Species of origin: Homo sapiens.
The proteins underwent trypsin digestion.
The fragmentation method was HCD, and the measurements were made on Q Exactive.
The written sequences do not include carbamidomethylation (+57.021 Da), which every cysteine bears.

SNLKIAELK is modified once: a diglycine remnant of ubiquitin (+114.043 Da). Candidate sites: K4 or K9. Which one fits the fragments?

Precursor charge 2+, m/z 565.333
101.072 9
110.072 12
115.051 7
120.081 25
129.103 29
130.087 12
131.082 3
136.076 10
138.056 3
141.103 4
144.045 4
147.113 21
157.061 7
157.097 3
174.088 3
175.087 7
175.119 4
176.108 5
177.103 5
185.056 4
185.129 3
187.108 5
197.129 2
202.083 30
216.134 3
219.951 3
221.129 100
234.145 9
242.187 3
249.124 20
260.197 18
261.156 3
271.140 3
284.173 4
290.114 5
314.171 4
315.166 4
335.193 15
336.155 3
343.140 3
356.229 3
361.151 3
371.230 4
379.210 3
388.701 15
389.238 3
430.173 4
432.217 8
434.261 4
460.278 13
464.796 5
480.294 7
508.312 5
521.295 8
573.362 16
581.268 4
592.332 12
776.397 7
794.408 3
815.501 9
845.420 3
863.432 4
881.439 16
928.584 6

Localized to K4: SNLK(gg)IAELK. K4 accounts for y1 at 147.113, y2 at 260.197 and y5 at 573.362, which K9 cannot do.

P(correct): 99%
Peak labels:
b2 202.083
y1-H2O 129.103
y1 147.113
y2 260.197
y5 573.362
y4 460.278
y1-NH3 130.087
y6 815.501
y7 928.584
y7++ 464.796
y3-H2O 371.230
b2-NH3 185.056
b3 315.166
int. IAE 314.171
y3 389.238
a2 174.088
y2-H2O 242.187